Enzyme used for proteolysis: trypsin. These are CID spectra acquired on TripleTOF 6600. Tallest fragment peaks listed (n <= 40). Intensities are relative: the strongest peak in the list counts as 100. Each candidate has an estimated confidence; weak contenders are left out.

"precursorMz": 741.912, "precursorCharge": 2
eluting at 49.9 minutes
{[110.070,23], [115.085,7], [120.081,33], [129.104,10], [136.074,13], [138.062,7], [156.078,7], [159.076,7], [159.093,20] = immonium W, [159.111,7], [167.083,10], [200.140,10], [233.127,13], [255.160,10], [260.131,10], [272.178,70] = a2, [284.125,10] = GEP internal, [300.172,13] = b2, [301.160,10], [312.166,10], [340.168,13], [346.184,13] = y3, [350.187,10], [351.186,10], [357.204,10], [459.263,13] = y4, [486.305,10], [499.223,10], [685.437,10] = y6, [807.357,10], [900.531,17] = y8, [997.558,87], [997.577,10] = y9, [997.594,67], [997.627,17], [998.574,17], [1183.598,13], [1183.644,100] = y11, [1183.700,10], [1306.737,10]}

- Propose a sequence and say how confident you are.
  WIGEPQSLLLNGR
ID confidence: confident, 99%
Not ruled out: nothing close